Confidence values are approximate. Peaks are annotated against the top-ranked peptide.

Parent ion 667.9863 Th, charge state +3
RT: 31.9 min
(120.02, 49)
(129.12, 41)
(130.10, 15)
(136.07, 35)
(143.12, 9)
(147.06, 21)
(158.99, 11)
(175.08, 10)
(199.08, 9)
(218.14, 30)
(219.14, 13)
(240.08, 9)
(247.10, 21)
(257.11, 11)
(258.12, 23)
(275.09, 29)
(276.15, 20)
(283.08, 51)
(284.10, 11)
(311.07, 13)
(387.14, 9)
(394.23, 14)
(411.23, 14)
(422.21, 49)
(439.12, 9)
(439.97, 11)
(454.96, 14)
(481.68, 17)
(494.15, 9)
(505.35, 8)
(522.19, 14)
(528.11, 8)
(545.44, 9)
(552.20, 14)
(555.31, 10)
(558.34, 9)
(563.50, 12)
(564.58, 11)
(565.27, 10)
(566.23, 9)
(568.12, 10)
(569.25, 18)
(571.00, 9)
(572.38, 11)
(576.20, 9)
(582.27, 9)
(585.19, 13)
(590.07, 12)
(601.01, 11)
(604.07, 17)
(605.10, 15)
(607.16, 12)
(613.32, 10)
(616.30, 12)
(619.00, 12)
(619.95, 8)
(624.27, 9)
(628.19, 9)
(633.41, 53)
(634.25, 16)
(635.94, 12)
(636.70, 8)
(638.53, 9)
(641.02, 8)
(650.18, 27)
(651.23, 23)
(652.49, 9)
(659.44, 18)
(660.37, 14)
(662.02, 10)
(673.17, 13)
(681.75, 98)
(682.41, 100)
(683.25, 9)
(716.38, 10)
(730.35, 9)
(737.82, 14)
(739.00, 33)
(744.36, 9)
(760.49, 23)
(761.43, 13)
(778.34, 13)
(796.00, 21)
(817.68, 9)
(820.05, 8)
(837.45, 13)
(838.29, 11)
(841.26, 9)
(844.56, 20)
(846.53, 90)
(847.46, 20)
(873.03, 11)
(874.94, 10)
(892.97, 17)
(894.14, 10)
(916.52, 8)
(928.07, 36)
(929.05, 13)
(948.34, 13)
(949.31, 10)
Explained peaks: y1 +K = 147.06, y2 +A = 218.14, y6 = 650.18, y7 +Q = 778.34, y9 +GI = 948.34, y14++ = 760.49, y16++ +GD = 846.53, y17++ +Y = 928.07, b2 +FY = 311.07, b16++ = 892.97, y1-H2O = 129.12, a2 = 283.08, imm. F = 120.02, imm. Y = 136.07
Call: FYGDAEKDKGIQTSEDAK (confidence 99%)
Matched intensity: 26% | Bonds covered: 8 of 17 | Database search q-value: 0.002 | From protein: Calreticulin (A0A913X949) | Position in protein: 54-71 | Precursor neutral mass: 2000.937 Da | Residues the ladder does not order: G3-D4, A5-K9, G10-I11, T13-D16

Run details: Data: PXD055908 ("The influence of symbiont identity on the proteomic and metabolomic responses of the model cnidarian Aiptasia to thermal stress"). The origin of the sample is Exaiptasia diaphana. The digestion used trypsin. MS instrument: Orbitrap Fusion Lumos | fragmentation: HCD. The fragment scans are low resolution (about ±0.5 m/z).